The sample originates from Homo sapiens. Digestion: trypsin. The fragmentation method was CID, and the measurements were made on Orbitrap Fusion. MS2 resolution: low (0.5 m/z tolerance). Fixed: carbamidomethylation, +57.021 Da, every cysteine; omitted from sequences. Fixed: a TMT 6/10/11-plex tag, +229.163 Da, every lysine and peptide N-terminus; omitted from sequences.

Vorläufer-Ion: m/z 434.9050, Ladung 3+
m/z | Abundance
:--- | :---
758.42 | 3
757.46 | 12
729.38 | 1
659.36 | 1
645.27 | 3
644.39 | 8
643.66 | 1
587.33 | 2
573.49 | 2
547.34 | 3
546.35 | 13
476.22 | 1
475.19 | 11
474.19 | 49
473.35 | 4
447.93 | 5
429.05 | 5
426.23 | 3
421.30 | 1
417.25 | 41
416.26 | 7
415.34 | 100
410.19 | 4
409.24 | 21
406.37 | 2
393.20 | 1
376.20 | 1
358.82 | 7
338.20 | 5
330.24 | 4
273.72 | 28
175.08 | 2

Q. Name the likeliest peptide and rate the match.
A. EDLGLHAYR
Reliability: confident

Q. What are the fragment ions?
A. y4(2+) = 273.72; y5(2+) = 330.24; y2 = 338.20; y6(2+) = 358.82; y3 = 409.24; y3+i = 410.19; y7(2+) = 415.34; parent-18(3+) = 429.05; b6(2+) = 447.93; b2 = 474.19; b2+i = 475.19; y4 = 546.35; y4+i = 547.34; b3 = 587.33; b4 = 644.39; b4+i = 645.27; y5 = 659.36; b5 = 757.46; b5+i = 758.42

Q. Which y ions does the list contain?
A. y2, y3, y4, y5, y6 and y7.

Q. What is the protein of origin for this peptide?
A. Protein sprouty homolog 2 (SPRY2, O43597), residues 169 to 177.

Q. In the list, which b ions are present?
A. b2, b3, b4, b5 and b6.

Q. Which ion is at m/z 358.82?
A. The m/z 358.82 peak is y6(2+), meaning the last 6 residues (GLHAYR), charge 2+.